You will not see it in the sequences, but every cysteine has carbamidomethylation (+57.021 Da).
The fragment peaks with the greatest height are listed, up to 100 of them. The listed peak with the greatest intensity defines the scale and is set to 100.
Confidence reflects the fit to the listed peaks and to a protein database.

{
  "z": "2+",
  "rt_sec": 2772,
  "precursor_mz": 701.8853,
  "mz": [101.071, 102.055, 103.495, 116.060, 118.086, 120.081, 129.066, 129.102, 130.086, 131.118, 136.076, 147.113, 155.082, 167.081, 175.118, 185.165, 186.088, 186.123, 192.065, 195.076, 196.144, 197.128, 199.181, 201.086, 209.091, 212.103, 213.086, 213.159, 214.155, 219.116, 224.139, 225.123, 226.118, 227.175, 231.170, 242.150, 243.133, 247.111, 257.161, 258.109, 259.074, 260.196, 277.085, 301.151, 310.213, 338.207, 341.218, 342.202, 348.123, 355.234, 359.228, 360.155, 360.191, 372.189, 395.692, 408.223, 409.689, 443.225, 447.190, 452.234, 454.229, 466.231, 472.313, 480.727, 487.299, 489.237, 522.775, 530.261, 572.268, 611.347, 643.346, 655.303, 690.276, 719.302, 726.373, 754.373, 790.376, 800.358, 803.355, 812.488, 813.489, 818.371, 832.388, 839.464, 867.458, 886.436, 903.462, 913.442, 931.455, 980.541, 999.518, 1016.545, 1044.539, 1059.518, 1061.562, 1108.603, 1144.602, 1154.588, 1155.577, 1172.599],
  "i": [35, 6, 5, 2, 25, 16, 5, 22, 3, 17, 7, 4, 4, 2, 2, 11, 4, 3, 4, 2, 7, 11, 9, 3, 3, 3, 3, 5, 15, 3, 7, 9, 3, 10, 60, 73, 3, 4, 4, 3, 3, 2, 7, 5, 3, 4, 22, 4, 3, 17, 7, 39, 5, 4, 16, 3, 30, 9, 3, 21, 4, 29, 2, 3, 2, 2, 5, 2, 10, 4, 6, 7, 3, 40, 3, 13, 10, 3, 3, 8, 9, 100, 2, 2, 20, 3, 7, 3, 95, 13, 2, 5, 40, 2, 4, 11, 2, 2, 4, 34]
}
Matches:
1) KGDAAEM[+15.9949]VILQLV (prob. 0.99)
Mods: oxidation on M7 | Elemental formula: C61H107N15O20S | Calculated monoisotopic mass: 1401.7538 Da | Precursor mass error: +1.6 ppm | Share of listed intensity explained: 76% | Organism: Acetivibrio thermocellus | Precursor neutral mass: 1401.756 Da
Labelled peaks: b8 at 818.371, b9 at 931.455, int. LQ at 242.150, y2 at 231.170, b7 at 719.302, b10 at 1044.539, b7²⁺ at 360.155, Imm-Q at 101.071, b11 at 1172.599, b8²⁺ at 409.689, b9²⁺ at 466.231, y1 at 118.086, y3-H2O at 341.218, b9-CH4SO at 867.458, int. ILQ at 355.234, int. LQ-CO at 214.155, b10-CH4SO at 980.541, b8-CH4SO at 754.373, b11-CH4SO at 1108.603, b6 at 572.268, a8 at 790.376, int. IL at 227.175, b5 at 443.225, int. IL-CO at 199.181, b7-CH4SO at 655.303, a9 at 903.462, y3 at 359.228, int. EM[+15.9949] at 277.085, b12²⁺ at 643.346, Imm-E at 102.055, b10²⁺ at 522.775, a10 at 1016.545, b3 at 301.151, y2-H2O at 213.159, y3-NH3 at 342.202, b4 at 372.189, b11-NH3 at 1155.577, int. M[+15.9949]V at 247.111, b8-H2O at 800.358, int. AEM[+15.9949] at 348.123, b9-H2O at 913.442, int. DAA at 258.109, int. M[+15.9949]V-CO at 219.116, b2 at 186.123, int. EM[+15.9949]-H2O at 259.074, int. AE at 201.086, int. AEM[+15.9949]V at 447.190, a11 at 1144.602, int. EM[+15.9949]VI at 489.237, b11-H2O at 1154.588, y4 at 472.313

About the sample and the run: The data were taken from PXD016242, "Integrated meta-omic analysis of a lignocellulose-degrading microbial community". The digesting enzyme was trypsin. MS instrument: Q Exactive | fragmentation: HCD.